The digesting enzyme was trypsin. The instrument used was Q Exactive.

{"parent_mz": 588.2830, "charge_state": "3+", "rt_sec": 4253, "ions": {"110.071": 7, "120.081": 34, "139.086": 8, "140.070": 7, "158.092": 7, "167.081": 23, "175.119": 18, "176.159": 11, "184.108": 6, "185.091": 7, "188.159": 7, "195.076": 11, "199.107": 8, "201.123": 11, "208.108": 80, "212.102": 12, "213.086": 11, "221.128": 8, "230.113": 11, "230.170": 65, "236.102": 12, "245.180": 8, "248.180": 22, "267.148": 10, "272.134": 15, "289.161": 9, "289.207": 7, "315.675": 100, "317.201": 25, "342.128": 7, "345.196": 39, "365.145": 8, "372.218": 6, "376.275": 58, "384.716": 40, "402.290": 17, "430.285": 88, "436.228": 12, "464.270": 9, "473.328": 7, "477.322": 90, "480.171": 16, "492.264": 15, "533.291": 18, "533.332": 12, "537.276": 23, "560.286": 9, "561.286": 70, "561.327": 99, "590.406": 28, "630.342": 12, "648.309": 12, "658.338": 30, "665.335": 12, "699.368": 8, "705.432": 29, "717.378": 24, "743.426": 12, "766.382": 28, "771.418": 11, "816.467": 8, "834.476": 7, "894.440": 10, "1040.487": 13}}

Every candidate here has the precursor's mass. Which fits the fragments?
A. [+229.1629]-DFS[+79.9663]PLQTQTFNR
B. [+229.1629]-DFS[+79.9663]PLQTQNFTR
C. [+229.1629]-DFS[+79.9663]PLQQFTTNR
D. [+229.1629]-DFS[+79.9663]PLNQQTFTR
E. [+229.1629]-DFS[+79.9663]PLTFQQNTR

Answer: A
Matched b and y ions by option: 9 for A, 7 for B, 6 for C, 4 for D and 4 for E.

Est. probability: 99%
Peak identities: 120.081 = imm F | 158.092 = y1-NH3 | 175.119 = y1 | 230.170 = whole tag | 272.134 = y2-NH3 | 289.161 = y2 | 317.201 = a1 | 345.196 = b1 | 436.228 = y3 | 464.270 = a2 | 492.264 = b2 | 537.276 = y4 | 561.286 = b3-H3PO4 | 648.309 = y5-NH3 | 658.338 = b4-H3PO4 | 665.335 = y5 | 766.382 = y6 | 771.418 = b5-H3PO4 | 894.440 = y7